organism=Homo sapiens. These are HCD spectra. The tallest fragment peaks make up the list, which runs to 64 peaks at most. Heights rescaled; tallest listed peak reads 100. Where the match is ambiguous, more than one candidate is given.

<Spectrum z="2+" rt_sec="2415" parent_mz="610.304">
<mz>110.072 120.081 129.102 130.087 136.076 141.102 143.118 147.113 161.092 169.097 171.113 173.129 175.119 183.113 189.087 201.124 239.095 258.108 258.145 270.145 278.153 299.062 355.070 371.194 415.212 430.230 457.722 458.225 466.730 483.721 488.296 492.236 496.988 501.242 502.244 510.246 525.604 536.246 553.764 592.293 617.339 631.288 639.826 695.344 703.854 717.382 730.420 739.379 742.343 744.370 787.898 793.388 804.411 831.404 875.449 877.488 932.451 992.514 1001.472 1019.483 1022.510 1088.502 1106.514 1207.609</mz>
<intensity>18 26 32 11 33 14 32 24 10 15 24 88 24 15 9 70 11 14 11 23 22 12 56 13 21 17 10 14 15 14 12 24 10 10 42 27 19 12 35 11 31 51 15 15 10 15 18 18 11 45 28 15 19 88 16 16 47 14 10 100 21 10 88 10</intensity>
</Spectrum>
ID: ISSTSLESHMK
Posterior probability: 0.99
Modified residues: none; Theoretical neutral mass: 1218.5914 Da; Intensity explained: 59%; Bonds covered: 10 of 10; Measured neutral mass: 1218.593 Da; Residues whose order the peaks leave open: none
Assigned peaks: 147.113 [y(1)], 278.153 [y(2)], 415.212 [y(3)], 502.244 [y(4)], 631.288 [y(5)], 744.370 [y(6)], 831.404 [y(7)], 932.451 [y(8)], 466.730 [y(8) 2+], 1019.483 [y(9)], 510.246 [y(9) 2+], 1106.514 [y(10)], 553.764 [y(10) 2+], 201.124 [b(2)], 129.102 [y(1)-H2O], 130.087 [y(1)-NH3], 457.722 [y(8)-H2O 2+], 1001.472 [y(9)-H2O], 501.242 [y(9)-H2O 2+], 1088.502 [y(10)-H2O], 183.113 [b(2)-H2O], 270.145 [b(3)-H2O], 371.194 [b(4)-H2O], 458.225 [b(5)-H2O], 173.129 [a(2)], 161.092 [internal ST-CO], 189.087 [internal ST], 110.072 [imm H]